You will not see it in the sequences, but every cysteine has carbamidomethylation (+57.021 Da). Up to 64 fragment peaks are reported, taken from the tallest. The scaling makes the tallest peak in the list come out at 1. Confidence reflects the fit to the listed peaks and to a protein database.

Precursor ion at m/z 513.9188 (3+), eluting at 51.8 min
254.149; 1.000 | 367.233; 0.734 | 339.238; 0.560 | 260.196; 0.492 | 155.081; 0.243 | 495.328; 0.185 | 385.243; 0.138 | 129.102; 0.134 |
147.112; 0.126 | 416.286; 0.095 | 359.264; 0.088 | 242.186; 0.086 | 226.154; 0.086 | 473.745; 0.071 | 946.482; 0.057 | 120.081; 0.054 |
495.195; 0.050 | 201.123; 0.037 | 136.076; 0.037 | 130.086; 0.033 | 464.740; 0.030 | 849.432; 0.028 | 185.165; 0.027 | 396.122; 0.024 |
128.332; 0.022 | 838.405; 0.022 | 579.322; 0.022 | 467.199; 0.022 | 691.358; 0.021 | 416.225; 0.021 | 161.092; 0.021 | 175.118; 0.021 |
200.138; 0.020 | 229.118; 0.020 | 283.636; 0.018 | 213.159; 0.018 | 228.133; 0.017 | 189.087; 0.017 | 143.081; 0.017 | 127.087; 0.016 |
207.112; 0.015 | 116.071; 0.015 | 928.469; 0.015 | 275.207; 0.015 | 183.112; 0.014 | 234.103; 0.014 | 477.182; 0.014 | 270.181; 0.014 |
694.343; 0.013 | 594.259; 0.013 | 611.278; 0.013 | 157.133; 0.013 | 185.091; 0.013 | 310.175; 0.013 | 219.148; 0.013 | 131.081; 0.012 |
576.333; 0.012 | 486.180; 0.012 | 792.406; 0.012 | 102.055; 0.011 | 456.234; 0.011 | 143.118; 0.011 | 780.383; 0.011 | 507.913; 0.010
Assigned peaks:
147.112: y1 +K
275.207: y2 +K
576.333: y5 +DSV
691.358: y6 +D
792.406: y7 +T
849.432: y8 +G
946.482: y9 +P
473.745: y9 2+
396.122: b3 +M[Oxidation]TM[Oxidation]
495.195: b4 +V
594.259: b5 +V
129.102: y1-H2O
130.086: y1-NH3
928.469: y9-H2O
464.740: y9-H2O 2+
185.091: b2-CH4SO
477.182: b4-H2O
467.199: a4
507.913: precursor-H2O 3+
Interpretation: M[Oxidation]TM[Oxidation]VVPGTDDSVKK
Match confidence: fairly confident, 90%
Next best: n/a
Modified residues: oxidation on M1 and oxidation on M3
Molecular formula: C63H110N16O24S2
Calculated monoisotopic mass: 1538.7320 Da
Intensity explained: 14%
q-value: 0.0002
Precursor neutral mass: 1538.735 Da
Order not fixed by the main ion series: M1-M3, D10-V12

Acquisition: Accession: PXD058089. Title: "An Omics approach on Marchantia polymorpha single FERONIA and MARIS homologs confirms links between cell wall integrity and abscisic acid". The analysed material came from Marchantia polymorpha. Experimental condition: run type: fraction series; material: thallus with rhizoids; pooled conditions: Tak-1, Tak-2, Mpfer-1, Mpmri-1; extract: strong cation exchange fractionation; fraction: SCX fraction 6. Digestion enzyme: trypsin. The instrument was Q Exactive Plus, and the fragmentation method was HCD.